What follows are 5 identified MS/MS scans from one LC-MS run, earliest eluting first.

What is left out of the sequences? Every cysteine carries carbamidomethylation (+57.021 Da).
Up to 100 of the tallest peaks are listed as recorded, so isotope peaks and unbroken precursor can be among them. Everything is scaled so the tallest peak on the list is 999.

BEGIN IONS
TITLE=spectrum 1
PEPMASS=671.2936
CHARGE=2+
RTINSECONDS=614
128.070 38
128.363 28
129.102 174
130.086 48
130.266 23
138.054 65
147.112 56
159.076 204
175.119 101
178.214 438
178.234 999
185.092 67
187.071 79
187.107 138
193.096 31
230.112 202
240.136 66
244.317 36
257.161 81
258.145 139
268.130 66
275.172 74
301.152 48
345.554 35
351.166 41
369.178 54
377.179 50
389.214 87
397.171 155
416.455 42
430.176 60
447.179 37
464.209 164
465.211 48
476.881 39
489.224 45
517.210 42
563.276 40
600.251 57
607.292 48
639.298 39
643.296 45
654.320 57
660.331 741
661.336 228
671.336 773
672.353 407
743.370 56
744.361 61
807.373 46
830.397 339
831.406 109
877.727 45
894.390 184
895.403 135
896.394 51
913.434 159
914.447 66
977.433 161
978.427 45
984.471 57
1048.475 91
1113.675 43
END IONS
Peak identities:
y1: 175.119
y3: 377.179
y4: 464.209
y5: 563.276
y6: 660.331
y7: 807.373
y8: 894.390
b2: 159.076
b3: 230.112
b4: 301.152
y4-NH3: 447.179
y6-NH3: 643.296
y7-CH4SO: 743.370
y8-CH4SO: 830.397
y9-CH4SO: 977.433
y10-CH4SO: 1048.475
b5-H2O: 430.176
b6-H2O: 517.210
y4 13C: 465.211
y6 13C: 661.336
y8-CH4SO 13C: 831.406
Candidates:
#1 TGAAM[+15.9949]SM[+15.9949]PVSSDR | 99%

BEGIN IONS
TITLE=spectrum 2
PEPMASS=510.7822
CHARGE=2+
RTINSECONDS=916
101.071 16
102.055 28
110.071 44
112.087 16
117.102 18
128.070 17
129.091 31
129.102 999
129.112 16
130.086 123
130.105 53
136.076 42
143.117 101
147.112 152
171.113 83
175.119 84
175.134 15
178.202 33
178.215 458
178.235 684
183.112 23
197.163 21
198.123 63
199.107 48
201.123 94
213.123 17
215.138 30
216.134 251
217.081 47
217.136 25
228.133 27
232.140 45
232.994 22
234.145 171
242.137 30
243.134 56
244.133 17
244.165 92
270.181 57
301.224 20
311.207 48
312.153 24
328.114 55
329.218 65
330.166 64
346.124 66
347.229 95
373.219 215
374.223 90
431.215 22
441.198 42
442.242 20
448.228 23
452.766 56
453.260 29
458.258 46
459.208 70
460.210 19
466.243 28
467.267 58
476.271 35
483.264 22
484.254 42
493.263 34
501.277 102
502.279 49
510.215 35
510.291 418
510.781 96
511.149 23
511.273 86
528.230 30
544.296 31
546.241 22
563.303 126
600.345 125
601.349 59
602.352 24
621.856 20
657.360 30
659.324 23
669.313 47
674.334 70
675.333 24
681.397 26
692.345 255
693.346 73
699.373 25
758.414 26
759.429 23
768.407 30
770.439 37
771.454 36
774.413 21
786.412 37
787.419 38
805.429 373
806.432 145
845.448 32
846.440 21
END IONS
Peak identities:
y1: 147.112
y2: 234.145
y3: 347.229
y4: 476.271
y5: 563.303
y6: 692.345
y7: 805.429
y8++: 467.267
b2: 216.134
b3: 329.218
b4: 458.258
b6: 674.334
b7: 787.419
y1-H2O: 129.102
y1-NH3: 130.086
b2-H2O: 198.123
b2-NH3: 199.107
b3-H2O: 311.207
a3: 301.224
a7: 759.429
parent++: 510.781
int IES-H2O: 312.153
int ESE-H2O: 328.114
int IES: 330.166
int ESE: 346.124
int IESE: 459.208
E immonium: 102.055
y1-H2O 13C: 130.105
b2 13C: 217.136
int IESE 13C: 460.210
b6 13C: 675.333
y6 13C: 693.346
y7 13C: 806.432
Candidates:
#1 SKIESELSK | 99%

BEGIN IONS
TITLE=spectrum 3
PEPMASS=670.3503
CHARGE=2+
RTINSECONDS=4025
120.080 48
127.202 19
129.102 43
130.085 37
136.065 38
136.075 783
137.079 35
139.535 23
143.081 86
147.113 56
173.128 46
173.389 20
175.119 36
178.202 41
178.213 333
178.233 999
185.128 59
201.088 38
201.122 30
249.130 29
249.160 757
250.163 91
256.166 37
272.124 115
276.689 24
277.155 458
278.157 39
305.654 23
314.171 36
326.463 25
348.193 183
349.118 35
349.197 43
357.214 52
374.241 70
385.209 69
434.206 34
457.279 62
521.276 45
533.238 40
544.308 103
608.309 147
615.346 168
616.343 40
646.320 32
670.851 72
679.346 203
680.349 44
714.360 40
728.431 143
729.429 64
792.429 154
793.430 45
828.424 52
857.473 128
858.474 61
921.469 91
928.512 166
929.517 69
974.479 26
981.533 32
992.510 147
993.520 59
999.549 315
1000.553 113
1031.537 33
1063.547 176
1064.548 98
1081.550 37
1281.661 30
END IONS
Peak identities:
y1: 147.113
y3: 374.241
y4: 521.276
y5: 608.309
y6: 679.346
y7: 792.429
y8: 921.469
y9: 992.510
y10: 1063.547
b2: 277.155
b3: 348.193
y1-H2O: 129.102
y1-NH3: 130.085
y3-NH3: 357.214
y4-CH4SO: 457.279
y5-CH4SO: 544.308
y6-CH4SO: 615.346
y7-CH4SO: 728.431
y8-CH4SO: 857.473
y9-CH4SO: 928.512
y10-CH4SO: 999.549
a2: 249.160
int AA: 143.081
int LA: 185.128
int AE: 201.088
int LAA: 256.166
int AAE: 272.124
int AEL: 314.171
int SM[+15.9949]N: 349.118
int LAAE: 385.209
Y immonium: 136.075
Y immonium 13C: 137.079
a2 13C: 250.163
b2 13C: 278.157
b3 13C: 349.197
y6 13C: 680.349
y7-CH4SO 13C: 729.429
y7 13C: 793.430
y8-CH4SO 13C: 858.474
y9-CH4SO 13C: 929.517
y9 13C: 993.520
y10-CH4SO 13C: 1000.553
y10 13C: 1064.548
Candidates:
#1 YLAAELASM[+15.9949]NIK | 99%

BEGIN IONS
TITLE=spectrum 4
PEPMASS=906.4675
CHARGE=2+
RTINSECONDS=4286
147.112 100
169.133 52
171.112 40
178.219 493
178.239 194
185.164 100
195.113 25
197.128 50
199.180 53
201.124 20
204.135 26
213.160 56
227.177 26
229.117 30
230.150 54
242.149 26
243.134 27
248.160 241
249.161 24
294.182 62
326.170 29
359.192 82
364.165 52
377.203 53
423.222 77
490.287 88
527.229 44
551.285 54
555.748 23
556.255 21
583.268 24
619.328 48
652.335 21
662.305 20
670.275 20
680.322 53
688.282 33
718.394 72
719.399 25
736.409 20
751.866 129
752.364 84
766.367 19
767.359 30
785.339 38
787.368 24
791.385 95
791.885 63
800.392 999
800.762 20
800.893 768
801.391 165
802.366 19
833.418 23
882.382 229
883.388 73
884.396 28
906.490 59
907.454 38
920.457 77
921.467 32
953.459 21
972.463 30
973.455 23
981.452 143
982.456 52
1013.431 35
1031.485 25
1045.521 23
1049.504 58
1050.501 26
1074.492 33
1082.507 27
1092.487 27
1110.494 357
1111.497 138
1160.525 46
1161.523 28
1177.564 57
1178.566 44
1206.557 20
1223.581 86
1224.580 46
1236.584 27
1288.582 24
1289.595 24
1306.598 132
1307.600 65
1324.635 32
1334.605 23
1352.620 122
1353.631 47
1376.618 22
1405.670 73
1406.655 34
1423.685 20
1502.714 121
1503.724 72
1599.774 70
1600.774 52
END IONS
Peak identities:
y1: 147.112
y2: 248.160
y3: 377.203
y4: 490.287
y5: 619.328
y6: 718.394
y7: 833.418
y8: 920.457
y9: 1049.504
y10: 1177.564
y11: 1306.598
y12: 1405.670
y13: 1502.714
y13++: 751.866
y14: 1599.774
y14++: 800.392
b2: 213.160
y2-H2O: 230.150
y3-H2O: 359.192
y9-H2O: 1031.485
y10-NH3: 1160.525
y11-H2O: 1288.582
y14-H2O++: 791.385
a2: 185.164
int PV-CO: 169.133
int PP: 195.113
int PV: 197.128
int VE-CO: 201.124
int VE: 229.117
int EL: 243.134
int PPV: 294.182
int PVE: 326.170
int PPVE: 423.222
int PPVEQ: 551.285
int PVEQE: 583.268
int PPVEQE: 680.322
y2 13C: 249.161
y6 13C: 719.399
y13++ 13C: 752.364
y14-H2O++ 13C: 791.885
y14++ 13C: 800.893
y14++ 13C2: 801.391
y8 13C: 921.467
y9 13C: 1050.501
y10-NH3 13C: 1161.523
y10 13C: 1178.566
y11-H2O 13C: 1289.595
y11 13C: 1307.600
y13 13C: 1503.724
y14 13C: 1600.774
Candidates:
#1 VLPPVEQESDVELETK | 99%

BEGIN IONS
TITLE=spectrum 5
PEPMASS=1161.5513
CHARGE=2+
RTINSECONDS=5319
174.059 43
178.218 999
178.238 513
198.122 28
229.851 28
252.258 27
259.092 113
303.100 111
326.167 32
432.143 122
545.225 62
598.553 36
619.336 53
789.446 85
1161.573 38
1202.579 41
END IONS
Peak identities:
y5: 619.336
y7: 789.446
b1: 174.059
b2: 303.100
b3: 432.143
b4: 545.225
Candidates:
#1 [+42.0106]-MEEITEGVNNM[+15.9949]NLAVDTQKK | 90%

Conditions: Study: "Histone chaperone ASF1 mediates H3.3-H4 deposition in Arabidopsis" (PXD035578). The sample originates from Arabidopsis thaliana. The protein sample was treated with trypsin for digestion. Acquired with HCD fragmentation.